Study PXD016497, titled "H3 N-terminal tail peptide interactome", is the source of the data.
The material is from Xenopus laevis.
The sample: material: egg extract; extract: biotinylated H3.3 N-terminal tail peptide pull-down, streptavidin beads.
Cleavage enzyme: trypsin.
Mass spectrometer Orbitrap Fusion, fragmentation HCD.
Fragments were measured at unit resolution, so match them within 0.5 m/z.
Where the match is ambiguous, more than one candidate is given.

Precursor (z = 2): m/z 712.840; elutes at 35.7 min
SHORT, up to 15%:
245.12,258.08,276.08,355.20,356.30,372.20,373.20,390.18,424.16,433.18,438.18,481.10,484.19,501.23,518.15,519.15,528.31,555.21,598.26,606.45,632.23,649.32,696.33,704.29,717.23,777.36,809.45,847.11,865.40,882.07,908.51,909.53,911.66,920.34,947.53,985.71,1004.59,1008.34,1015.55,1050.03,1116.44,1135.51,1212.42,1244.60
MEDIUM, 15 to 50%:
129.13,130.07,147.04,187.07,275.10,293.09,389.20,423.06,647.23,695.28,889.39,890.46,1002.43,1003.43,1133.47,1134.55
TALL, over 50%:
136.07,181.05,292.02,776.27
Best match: YQMLIEEENQK (very strong)
PTMs: none
Theoretical neutral mass: 1423.6653 Da
Explained intensity: 56%
Cleavages seen: 8 of 10
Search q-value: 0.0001
From protein: Ubiquitin carboxyl-terminal hydrolase (uchl5.S, A0A1L8GGT8)
Location: 267-277
Neutral mass: 1423.665 Da
Residues whose order the peaks leave open: Y1-Q2
Fragment assignments:
129.13,y1-H2O
147.04,y1
258.08,y2-NH3
275.10,y2
292.02,b2
372.20,y3-NH3
389.20,y3
390.18,y3 M+1
423.06,b3
424.16,b3 M+1
501.23,y4-NH3
518.15,y4 or b4-H2O
632.23,b5-NH3
647.23,y5
649.32,b5
776.27,y6
777.36,y6 M+1
889.39,y7
890.46,y7 M+1
1002.43,y8
1003.43,y8 M+1
1008.34,a8
1116.44,y9-NH3
1133.47,y9
1134.55,y9 M+1
1244.60,y10-NH3